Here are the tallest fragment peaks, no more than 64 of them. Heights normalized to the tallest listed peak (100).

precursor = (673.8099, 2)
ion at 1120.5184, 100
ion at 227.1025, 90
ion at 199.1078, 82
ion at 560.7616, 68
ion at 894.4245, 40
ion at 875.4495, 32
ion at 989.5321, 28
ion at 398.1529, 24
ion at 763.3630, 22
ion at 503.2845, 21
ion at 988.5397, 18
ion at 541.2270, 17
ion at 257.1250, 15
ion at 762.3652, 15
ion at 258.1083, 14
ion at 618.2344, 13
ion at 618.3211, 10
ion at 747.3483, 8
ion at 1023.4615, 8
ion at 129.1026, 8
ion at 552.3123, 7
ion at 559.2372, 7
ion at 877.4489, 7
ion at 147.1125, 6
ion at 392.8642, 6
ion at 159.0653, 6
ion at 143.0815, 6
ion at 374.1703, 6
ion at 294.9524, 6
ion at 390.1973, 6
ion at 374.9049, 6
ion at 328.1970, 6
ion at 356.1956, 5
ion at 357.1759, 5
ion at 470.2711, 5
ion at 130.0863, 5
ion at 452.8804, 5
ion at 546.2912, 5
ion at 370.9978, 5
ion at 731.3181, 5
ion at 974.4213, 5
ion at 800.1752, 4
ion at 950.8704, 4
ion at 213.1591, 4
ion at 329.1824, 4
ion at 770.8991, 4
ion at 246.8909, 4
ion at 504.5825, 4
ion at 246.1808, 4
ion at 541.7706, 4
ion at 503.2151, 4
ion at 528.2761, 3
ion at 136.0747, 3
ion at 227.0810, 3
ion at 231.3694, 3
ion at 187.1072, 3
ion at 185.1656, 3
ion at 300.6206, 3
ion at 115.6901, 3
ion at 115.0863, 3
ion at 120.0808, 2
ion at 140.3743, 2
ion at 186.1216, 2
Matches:
1) PEPEFQ(+0.98)DLNEK, 99%
Chemical formula: C59H87N13O23 | Monoisotopic mass: 1345.6038 Da | Precursor mass error: +1.1 ppm | Share of listed intensity explained: 55% | Backbone bonds with an ion: 7 of 10 | Protein: Programmed cell death protein 10 (PDCD10, Q9BUL8) | Order not fixed by the main ion series: P1-E2, Q6-D7, N9-E10
Peaks accounted for: imm F = 120.0808, y1-H2O+ = 129.1026, y1-NH3+ = 130.0863, y1+ = 147.1125, a2+ = 199.1078, b2+ = 227.1025, internal LNE = 357.1759, internal PEF = 374.1703, y3+ = 390.1973, internal EPEF = 503.2151, y4+ = 503.2845, y9++ = 560.7616, y6+ = 747.3483, y7+ = 894.4245, y8+ = 1023.4615, y9+ = 1120.5184

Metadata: Organism: Homo sapiens. Enzymatic digestion was performed using trypsin. The technique used to fragment the peptides was HCD.